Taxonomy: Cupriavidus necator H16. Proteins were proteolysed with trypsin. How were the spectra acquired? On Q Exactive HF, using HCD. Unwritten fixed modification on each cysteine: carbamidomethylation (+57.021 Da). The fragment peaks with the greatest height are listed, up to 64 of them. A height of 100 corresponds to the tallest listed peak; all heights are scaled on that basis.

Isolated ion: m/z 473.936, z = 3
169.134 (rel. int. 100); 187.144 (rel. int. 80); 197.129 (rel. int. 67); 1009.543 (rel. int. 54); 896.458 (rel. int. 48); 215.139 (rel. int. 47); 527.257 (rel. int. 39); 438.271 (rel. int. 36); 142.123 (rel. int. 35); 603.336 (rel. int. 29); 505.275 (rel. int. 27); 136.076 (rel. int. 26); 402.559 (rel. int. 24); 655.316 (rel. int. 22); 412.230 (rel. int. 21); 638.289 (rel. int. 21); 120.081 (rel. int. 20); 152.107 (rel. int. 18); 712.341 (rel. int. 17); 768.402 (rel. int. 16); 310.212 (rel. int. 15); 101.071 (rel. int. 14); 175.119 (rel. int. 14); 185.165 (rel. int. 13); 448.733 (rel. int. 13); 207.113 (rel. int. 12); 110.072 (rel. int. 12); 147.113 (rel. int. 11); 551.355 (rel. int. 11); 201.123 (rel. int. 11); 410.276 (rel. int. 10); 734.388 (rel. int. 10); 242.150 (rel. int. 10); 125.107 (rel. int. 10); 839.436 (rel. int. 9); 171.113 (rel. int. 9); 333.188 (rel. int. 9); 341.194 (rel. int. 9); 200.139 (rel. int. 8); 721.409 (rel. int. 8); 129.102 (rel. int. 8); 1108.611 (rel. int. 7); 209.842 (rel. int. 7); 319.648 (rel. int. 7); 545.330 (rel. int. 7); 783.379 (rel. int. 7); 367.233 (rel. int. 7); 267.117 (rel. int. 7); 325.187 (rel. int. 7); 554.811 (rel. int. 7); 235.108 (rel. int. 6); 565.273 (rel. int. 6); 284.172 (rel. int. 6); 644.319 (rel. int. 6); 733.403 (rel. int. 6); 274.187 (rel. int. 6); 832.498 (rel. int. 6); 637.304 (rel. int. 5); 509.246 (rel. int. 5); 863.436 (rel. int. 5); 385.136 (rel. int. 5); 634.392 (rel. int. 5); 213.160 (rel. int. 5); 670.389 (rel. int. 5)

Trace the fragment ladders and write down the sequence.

The precursor's neutral mass is 1418.786 Da, given m/z 473.936 and charge 3+.

Series: y; read from: C-terminus; start: water plus a proton (19.018):
y1 147.113: +128.095 = K
y2 284.172: +137.059 = H
y3 341.194: +57.022 = G
y4 412.230: +71.036 = A
y5 527.257: +115.027 = D
y6 655.316: +128.059 = Q
y7 768.402: +113.086 = L/I
y8 839.436: +71.034 = A
y9 896.458: +57.022 = G
y10 1009.543: +113.085 = L/I
y11 1108.611: +99.068 = V
The last y ion falls 311.18 short of MH+, which corresponds to a gap that this step does not resolve

These singly charged ions give only part of the sequence: [311.18 Da]VLGALQDAGHK. Mass does not tell L from I, so L stands for either.

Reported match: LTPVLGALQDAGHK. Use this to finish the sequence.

LTP accounts for the 311.18 gap (calc. 311.185).
Whole peptide: calculated 1418.788 Da, measured 1418.786.

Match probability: 99%
Interpreted peaks: 147.113 -> y1 | 284.172 -> y2 | 341.194 -> y3 | 412.230 -> y4 | 527.257 -> y5 | 655.316 -> y6 | 768.402 -> y7 | 839.436 -> y8 | 896.458 -> y9 | 448.733 -> y9 2+ | 1009.543 -> y10 | 505.275 -> y10 2+ | 1108.611 -> y11 | 554.811 -> y11 2+ | 603.336 -> y12 2+ | 402.559 -> y12 3+ | 215.139 -> b2 | 129.102 -> y1-H2O | 509.246 -> y5-H2O | 637.304 -> y6-H2O | 638.289 -> y6-NH3 | 319.648 -> y6-NH3 2+ | 197.129 -> b2-H2O | 634.392 -> b7-H2O | 187.144 -> a2 | 171.113 -> internal LG | 185.165 -> internal VL-CO | 213.160 -> internal VL | 242.150 -> internal LQ | 310.212 -> internal PVL | 367.233 -> internal PVLG | 438.271 -> internal PVLGA | 551.355 -> internal PVLGAL | 101.071 -> Imm-Q | 110.072 -> Imm-H